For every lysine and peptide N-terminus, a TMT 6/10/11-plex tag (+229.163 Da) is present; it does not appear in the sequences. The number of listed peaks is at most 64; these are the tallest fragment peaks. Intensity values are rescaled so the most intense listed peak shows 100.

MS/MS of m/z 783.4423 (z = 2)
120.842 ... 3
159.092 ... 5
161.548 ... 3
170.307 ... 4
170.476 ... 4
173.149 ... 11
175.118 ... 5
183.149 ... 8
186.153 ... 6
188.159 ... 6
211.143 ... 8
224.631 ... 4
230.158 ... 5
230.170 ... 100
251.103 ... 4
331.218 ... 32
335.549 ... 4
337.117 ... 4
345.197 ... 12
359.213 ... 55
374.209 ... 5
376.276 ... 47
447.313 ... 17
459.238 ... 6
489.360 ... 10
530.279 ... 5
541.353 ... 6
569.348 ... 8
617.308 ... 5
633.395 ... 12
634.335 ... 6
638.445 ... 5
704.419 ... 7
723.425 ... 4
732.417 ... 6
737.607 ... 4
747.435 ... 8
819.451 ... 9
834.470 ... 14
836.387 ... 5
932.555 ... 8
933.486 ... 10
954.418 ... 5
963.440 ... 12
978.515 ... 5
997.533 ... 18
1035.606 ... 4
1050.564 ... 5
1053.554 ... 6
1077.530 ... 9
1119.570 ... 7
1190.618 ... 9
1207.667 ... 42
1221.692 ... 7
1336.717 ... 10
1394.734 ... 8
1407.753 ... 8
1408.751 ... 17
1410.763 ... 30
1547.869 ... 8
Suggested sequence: EPLYSNWAK, 99%
Mods: only the fixed ones | Chemical formula: C68[13C]8H114N14[15N]2O19 | Calculated monoisotopic mass: 1564.8655 Da | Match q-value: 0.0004 | Organism: Canis lupus | Observed mass: 1564.870 Da | Order taken from the database: P2-L3
Peak identities:
120.842 ... 3 <unassigned>
159.092 ... 5 <W immonium>
161.548 ... 3 <unassigned>
170.307 ... 4 <unassigned>
170.476 ... 4 <unassigned>
173.149 ... 11 <unassigned>
175.118 ... 5 <unassigned>
183.149 ... 8 <internal-PL-CO>
186.153 ... 6 <unassigned>
188.159 ... 6 <unassigned>
211.143 ... 8 <internal-PL>
224.631 ... 4 <unassigned>
230.158 ... 5 <unassigned>
230.170 ... 100 <tag ion>
251.103 ... 4 <internal-YS>
331.218 ... 32 <a1>
335.549 ... 4 <unassigned>
337.117 ... 4 <unassigned>
345.197 ... 12 <unassigned>
359.213 ... 55 <b1>
374.209 ... 5 <internal-PLY>
376.276 ... 47 <y1>
447.313 ... 17 <y2>
459.238 ... 6 <unassigned>
489.360 ... 10 <unassigned>
530.279 ... 5 <unassigned>
541.353 ... 6 <a3>
569.348 ... 8 <b3>
617.308 ... 5 <unassigned>
633.395 ... 12 <y3>
634.335 ... 6 <unassigned>
638.445 ... 5 <unassigned>
704.419 ... 7 <a4>
723.425 ... 4 <unassigned>
732.417 ... 6 <b4>
737.607 ... 4 <unassigned>
747.435 ... 8 <y4>
819.451 ... 9 <b5>
834.470 ... 14 <y5>
836.387 ... 5 <unassigned>
932.555 ... 8 <unassigned>
933.486 ... 10 <b6>
954.418 ... 5 <unassigned>
963.440 ... 12 <unassigned>
978.515 ... 5 <unassigned>
997.533 ... 18 <y6>
1035.606 ... 4 <unassigned>
1050.564 ... 5 <unassigned>
1053.554 ... 6 <unassigned>
1077.530 ... 9 <unassigned>
1119.570 ... 7 <b7>
1190.618 ... 9 <b8>
1207.667 ... 42 <y8>
1221.692 ... 7 <unassigned>
1336.717 ... 10 <unassigned>
1394.734 ... 8 <unassigned>
1407.753 ... 8 <unassigned>
1408.751 ... 17 <unassigned>
1410.763 ... 30 <unassigned>
1547.869 ... 8 <unassigned>

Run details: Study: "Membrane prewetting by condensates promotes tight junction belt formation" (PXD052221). Organism(s): Canis lupus familiaris. Conditions of this sample: strain: MDCK-II. The enzyme used for digestion was trypsin. Spectra from Orbitrap Fusion Lumos.